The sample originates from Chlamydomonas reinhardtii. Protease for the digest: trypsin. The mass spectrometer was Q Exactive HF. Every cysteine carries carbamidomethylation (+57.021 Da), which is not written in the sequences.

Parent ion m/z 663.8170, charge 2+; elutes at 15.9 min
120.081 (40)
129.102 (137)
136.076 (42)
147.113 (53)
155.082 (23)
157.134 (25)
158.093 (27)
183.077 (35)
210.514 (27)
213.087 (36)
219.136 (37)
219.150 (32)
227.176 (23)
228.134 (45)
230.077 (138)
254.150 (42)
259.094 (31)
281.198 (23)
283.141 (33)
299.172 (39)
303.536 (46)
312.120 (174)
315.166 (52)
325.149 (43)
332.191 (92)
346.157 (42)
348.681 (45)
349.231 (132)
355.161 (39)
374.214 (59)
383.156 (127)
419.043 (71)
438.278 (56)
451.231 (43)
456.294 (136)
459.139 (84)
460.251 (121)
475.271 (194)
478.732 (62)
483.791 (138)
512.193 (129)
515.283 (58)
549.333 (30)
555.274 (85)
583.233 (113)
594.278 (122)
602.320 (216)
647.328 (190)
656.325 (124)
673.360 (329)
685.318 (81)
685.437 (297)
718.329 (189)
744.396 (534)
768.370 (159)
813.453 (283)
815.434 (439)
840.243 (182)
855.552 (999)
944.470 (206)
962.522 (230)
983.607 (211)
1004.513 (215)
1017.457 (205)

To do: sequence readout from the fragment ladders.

The precursor ion (m/z 663.8170, charge 2+) has a neutral mass of 1325.619 Da.

y ions read from the C-terminal end; the starting point is water plus a proton (19.018):
y1 147.113: +128.095 = K
y3 332.191: +185.078 = possibly A + N, or G + Q
y? 460.251: +128.060 = possibly Q, or A + G
y? 602.320: +142.069 = tentatively A + A
y? 673.360: +71.040 = A
y? 744.396: +71.036 = A
y? 815.434: +71.038 = A
y? 944.470: +129.036 = E
The whole peptide (MH+) lies 382.16 above the last y ion, matching a gap of unknown composition

Start at 1.007 (a proton) and follow the b series from the N-terminus:
b? 183.077: +182.070 = a gap of unknown composition
b? 312.120: +129.043 = E
b? 383.156: +71.036 = A
b? 512.193: +129.037 = E
b? 583.233: +71.040 = A

Combined: <gap 182.070>EAEAAA<gap 142.069><gap 128.060><gap 185.078>K. These steps give only the mass of each gap.

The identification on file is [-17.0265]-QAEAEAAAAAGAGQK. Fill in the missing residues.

- [-17.0265]-QA: calculated 182.069, observed 182.070
- AA: calculated 142.074, observed 142.069
- GA: calculated 128.059, observed 128.060
- GQ: calculated 185.080, observed 185.078
The whole peptide comes to 1325.621 Da, against 1325.619 measured.

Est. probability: 0.99
Fragment ions: 147.11 -> y1; 332.19 -> y3; 460.25 -> y5; 602.32 -> y7; 673.36 -> y8; 744.40 -> y9; 815.43 -> y10; 944.47 -> y11; 183.08 -> b2; 312.12 -> b3; 383.16 -> b4; 512.19 -> b5; 583.23 -> b6; 129.10 -> y1-H2O; 315.17 -> y3-NH3; 656.33 -> y8-NH3; 155.08 -> a2; 355.16 -> a4